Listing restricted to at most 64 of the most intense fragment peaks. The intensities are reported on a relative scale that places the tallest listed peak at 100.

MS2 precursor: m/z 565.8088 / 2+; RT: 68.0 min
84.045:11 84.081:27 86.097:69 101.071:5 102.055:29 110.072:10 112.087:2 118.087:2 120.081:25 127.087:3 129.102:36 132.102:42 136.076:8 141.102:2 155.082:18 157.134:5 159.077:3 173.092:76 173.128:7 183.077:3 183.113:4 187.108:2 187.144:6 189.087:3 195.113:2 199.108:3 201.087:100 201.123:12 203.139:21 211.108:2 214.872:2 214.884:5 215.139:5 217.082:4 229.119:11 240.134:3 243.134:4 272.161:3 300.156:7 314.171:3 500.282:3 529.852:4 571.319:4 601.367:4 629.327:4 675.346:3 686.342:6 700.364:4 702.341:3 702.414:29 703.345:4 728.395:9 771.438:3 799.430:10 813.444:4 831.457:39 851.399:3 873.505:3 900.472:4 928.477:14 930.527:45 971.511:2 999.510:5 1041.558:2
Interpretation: AEVETRIEAL [very strong]
PTMs: none
Chemical formula: C48H83N13O18
Mass error: +4.5 ppm
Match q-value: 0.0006
Annotated peaks: 201.087 [b2]; 173.092 [a2]; 86.097 [L/I immonium]; 930.527 [y8]; 132.102 [y1]; 831.457 [y7]; 102.055 [E immonium]; 702.414 [y6]; 203.139 [y2]; 928.477 [b8]; 201.123 [EV-CO internal]; 229.119 [EV internal]; 84.045 [E-H2O immonium]; 799.430 [b7]; 300.156 [b3]; 686.342 [b6]; 215.139 [IE-CO internal]; 999.510 [b9]; 243.134 [IE internal]; 601.367 [y5]; 813.444 [y7-H2O]; 771.438 [a7]; 183.077 [b2-H2O]; 500.282 [ETRI internal]; 272.161 [a3]; 314.171 [y3-H2O]; 1041.558 [y9-H2O]; 211.108 [EV-H2O internal]; 112.087 [R-NH3 immonium]; 971.511 [a9]

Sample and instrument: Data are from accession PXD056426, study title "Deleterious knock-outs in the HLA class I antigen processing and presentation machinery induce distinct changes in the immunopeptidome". Species of origin: Homo sapiens. Experimental condition: strain: HAP1; material: cultured cells; extract: HLA class I immunopeptides (W6/32 immunoprecipitation). The peptides were measured without protease digestion. Note that the data were acquired on Q Exactive HF with HCD fragmentation.